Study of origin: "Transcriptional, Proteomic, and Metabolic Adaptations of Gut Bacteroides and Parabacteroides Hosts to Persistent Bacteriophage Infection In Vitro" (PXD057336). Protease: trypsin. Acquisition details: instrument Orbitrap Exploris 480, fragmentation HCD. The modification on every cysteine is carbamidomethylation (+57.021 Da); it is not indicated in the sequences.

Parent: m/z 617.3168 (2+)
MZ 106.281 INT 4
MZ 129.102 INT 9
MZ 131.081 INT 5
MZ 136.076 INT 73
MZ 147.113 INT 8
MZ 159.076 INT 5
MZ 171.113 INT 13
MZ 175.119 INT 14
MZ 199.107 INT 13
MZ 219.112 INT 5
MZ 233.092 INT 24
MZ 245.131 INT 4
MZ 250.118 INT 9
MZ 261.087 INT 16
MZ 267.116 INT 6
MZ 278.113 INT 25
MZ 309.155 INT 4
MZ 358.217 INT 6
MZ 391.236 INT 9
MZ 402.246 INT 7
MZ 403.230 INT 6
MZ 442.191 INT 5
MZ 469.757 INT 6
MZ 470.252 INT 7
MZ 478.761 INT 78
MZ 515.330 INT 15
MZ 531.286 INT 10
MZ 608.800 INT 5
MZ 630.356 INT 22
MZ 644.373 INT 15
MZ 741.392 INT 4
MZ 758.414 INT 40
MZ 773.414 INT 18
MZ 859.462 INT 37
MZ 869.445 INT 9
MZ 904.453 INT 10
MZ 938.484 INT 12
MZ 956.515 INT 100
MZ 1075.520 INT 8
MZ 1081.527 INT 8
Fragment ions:
175.12: y1 +R
402.25: y3 +NI
515.33: y4 +I
630.36: y5 +D
758.41: y6 +Q
859.46: y7 +T
956.52: y8 +P
478.76: y8 2+
278.11: b2 +YN
741.39: y6-NH3
469.76: y8-H2O 2+
470.25: y8-NH3 2+
261.09: b2-NH3
250.12: a2
608.80: precursor-NH3 2+
171.11: internal PT-CO
199.11: internal PT
442.19: internal PTQD
136.08: Imm-Y
ID: YNPTQDINIR
Posterior probability: 98%
Modified residues: none | Formula: C53H84N16O18 | Calculated mass: 1232.6149 Da | Mass error: +3.3 ppm | Intensity explained: 73% | Backbone bonds with an ion: 7 of 9 | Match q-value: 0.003 | Measured neutral mass: 1232.619 Da | Order taken from the database: Y1-N2, N8-I9